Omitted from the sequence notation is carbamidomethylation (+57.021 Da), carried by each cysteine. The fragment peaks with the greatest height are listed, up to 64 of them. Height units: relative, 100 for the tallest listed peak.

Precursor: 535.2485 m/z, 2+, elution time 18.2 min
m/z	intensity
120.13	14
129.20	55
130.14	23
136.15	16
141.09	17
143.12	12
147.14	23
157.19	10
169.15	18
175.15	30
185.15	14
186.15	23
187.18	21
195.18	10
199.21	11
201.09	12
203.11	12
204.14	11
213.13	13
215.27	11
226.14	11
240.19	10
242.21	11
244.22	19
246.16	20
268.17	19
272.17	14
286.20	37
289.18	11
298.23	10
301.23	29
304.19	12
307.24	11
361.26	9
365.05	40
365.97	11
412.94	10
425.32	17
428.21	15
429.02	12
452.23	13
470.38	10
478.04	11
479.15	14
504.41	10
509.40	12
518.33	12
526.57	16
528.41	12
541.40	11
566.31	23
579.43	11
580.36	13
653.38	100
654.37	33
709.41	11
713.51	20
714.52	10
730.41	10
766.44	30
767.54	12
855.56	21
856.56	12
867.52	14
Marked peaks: 653.38: y6, 286.20: b3-H2O, 654.37: y6 iso1, 766.44: y7, 175.15: y1 or a2, 566.31: y5, 526.57: parent-H2O++, 136.15: immonium Y, 185.15: b2-H2O, 867.52: y8, 272.17: y3-NH3, 452.23: y4, 767.54: y7 iso1, 203.11: b2, 304.19: b3, 289.18: y3, 504.41: b5, 157.19: y1-H2O
Assignment: DSTISNYGGR
How sure: 0.99
Lower-ranked matches: none found
Modifications: none | Chemical formula: C43H68N14O18 | Calculated mass: 1068.4836 Da | Intensity explained: 36% | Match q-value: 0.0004 | Source protein: WSC domain-containing protein (A0A913XL14) | Position in protein: 57-66 | Protein's organism: Exaiptasia diaphana | Precursor neutral mass: 1068.482 Da

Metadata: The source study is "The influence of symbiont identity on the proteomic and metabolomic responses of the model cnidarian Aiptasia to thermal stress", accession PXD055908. Species sampled: Exaiptasia diaphana. Recorded for this sample: material: host tissue fraction (symbionts removed). Protein cleavage by trypsin. MS/MS on Orbitrap Fusion Lumos, fragmentation by HCD. Fragment m/z values are accurate only to about 0.5.